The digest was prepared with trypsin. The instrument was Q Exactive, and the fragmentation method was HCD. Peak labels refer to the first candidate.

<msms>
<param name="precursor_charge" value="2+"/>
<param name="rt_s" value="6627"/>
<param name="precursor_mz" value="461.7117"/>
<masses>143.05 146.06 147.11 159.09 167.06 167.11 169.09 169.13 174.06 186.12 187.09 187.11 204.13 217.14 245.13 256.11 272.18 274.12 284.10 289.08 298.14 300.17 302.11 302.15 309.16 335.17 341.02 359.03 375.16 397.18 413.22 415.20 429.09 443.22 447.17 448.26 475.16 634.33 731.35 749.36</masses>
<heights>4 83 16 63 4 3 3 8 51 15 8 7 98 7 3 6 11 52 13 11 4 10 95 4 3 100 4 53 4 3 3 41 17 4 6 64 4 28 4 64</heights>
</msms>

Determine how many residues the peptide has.
7 residues long.

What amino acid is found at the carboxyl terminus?
Lysine (K)

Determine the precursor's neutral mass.
The value is 921.409 Da, the product of (m/z − 1.00728) and 2.

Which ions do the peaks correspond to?
mz,ion
335.17,y3
204.13,y2
302.11,int(DW)
146.06,a1
448.26,y4
749.36,y6
159.09,imm. W
274.12,int(DW-CO)
174.06,b1
415.20,int(DWL)
634.33,y5
147.11,y1
186.12,y2-H2O
272.18,int(WL-CO)
289.08,b2
300.17,int(WL)
217.14,int(LM-CO)
187.11,y2-NH3
447.17,a3
475.16,b3
731.35,y6-H2O
309.16,y5-NH3(2+)
245.13,int(LM)

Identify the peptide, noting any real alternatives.
[Acetyl]-MDWLMGK
Probability correct: 99%

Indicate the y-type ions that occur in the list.
y1, y2, y3, y4, y5 and y6.

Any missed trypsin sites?
No missed cleavages.

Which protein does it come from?
MOB kinase activator 2 (Mob2, A0A8I6ABE4), residues 1 to 7.